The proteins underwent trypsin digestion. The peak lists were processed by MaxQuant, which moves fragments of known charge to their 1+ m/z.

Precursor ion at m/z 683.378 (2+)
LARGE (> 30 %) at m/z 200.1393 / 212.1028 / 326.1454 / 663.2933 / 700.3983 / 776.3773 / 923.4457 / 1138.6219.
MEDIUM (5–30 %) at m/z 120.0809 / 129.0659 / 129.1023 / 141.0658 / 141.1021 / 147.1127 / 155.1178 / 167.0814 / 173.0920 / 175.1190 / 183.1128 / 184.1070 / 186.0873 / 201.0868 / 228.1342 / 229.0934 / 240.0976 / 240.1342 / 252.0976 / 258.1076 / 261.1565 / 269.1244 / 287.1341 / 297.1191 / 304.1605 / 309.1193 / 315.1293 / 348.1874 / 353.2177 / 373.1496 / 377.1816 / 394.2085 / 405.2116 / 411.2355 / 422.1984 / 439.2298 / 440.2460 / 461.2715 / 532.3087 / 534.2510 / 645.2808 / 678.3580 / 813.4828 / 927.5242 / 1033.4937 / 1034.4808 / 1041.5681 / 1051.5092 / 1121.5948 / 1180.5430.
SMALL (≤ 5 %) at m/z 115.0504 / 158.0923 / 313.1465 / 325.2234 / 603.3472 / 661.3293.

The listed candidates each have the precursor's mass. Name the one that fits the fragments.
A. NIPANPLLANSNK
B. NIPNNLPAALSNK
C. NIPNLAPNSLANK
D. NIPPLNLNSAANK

B fits best. The b and y ions that match come to 6 for A, 13 for B, 8 for C and 5 for D.

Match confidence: 99%
Fragment annotation:
y7	700.40
a2	200.14
internal-PNN	326.15
y11	1138.62
y3	348.19
a4	411.24
b4	439.23
y1-H2O	129.10
y9	927.52
y10	1041.57
internal-PAA	240.13
y8	813.48
b2	228.13
y5	532.31
y2	261.16
y4	461.27
internal-LPAA	353.22
b4-NH3	422.20
y1	147.11
y11-NH3	1121.59
y6	603.35